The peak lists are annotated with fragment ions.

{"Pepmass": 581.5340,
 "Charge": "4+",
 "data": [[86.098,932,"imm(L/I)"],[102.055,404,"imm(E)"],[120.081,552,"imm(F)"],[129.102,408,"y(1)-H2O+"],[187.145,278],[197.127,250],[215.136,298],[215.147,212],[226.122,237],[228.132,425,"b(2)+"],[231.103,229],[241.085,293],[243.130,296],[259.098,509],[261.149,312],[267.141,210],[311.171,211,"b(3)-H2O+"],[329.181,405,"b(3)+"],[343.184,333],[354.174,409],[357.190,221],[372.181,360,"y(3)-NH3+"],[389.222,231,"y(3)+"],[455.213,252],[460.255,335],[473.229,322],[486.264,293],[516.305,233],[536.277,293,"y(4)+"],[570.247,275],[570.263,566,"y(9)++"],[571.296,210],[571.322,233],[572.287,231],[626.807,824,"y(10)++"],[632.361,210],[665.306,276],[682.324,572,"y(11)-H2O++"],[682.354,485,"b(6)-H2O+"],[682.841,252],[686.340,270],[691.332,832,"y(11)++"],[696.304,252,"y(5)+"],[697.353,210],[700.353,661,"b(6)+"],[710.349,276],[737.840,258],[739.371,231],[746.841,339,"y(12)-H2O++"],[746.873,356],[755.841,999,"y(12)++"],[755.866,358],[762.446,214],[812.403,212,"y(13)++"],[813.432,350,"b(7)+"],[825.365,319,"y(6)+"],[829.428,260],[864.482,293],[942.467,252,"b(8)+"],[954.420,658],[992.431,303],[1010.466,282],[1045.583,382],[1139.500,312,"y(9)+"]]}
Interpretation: VQTLEELEELGKEEC(cam)FQNK (firm)
PTMs: carbamidomethylation on C15; Chemical formula: C99H159N25O37S; Calculated mass: 2322.1049 Da; Mass error: +0.8 ppm; Matched intensity: 49%; Bond coverage: 11 of 18; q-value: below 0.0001; Source protein: U3 small nucleolar RNA-associated protein 14 homolog A (UTP14A, Q9BVJ6); Protein positions: 508-526; Neutral mass: 2322.107 Da; Residues whose order the peaks leave open: V1-Q2, L4-E6, G11-E13, Q17-K19

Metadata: Source species: Homo sapiens. Shotgun proteome profiling of a human induced pluripotent stem cell line using a long monolithic silica C18 column without prefractionation. Replicate injections were measured to build a protein database; no experimental comparison is designed. Recorded for this sample: material: induced pluripotent stem cells; strain: 32R1-P32. The protease used was trypsin. What were the spectra measured on? TripleTOF 5600.